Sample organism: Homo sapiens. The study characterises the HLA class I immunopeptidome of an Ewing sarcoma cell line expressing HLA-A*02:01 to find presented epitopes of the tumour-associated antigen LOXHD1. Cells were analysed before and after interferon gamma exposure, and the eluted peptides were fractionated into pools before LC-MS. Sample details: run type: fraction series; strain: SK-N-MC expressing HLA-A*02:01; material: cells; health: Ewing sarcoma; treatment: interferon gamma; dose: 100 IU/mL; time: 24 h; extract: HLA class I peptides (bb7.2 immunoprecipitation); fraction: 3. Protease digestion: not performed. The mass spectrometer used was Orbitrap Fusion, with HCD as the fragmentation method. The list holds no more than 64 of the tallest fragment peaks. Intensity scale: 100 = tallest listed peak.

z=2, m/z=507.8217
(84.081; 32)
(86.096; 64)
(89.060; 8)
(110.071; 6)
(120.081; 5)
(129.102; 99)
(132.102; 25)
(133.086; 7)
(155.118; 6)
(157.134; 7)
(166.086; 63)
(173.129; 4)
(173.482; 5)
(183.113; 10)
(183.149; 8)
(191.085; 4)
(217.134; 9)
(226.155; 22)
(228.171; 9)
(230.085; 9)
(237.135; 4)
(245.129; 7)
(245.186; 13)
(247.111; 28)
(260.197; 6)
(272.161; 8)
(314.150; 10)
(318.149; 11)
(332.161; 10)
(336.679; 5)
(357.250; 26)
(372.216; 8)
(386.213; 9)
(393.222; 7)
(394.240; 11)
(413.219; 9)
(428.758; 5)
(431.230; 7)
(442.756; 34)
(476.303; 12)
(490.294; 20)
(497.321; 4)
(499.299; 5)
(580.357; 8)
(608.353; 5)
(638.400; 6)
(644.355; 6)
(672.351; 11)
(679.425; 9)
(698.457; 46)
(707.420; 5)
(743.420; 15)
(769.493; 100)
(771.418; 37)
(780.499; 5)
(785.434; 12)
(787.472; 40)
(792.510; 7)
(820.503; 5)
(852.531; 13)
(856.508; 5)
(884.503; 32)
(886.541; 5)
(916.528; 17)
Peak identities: y1 +I = 132.102, y2 +K = 260.197, y3 +P = 357.250, y7 = 787.472, y7++ = 394.240, y8 +V = 886.541, b2 +KV = 228.171, imm K-NH3 = 84.081, imm L/I = 86.096, imm F = 120.081
Call: KVPFSVPKI - 0.99
PTMs: none
Calculated mass: 1013.6274 Da
Mass error: +1.5 ppm
Explained intensity: 21%
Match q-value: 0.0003
Protein match: Interferon-induced 35 kDa protein (IFI35, P80217)
Taxon: Homo sapiens
Precursor neutral mass: 1013.629 Da
Likely interfering peptide: VM[Oxidation]APRTVLL, 2+, precursor 508.30. Ions: y2 = 245.186, b2 = 247.111, b3 = 318.149, b6 = 672.351, y6 = 698.457, y7 = 769.493, b7 = 771.418, b8 = 884.503, y8 = 916.528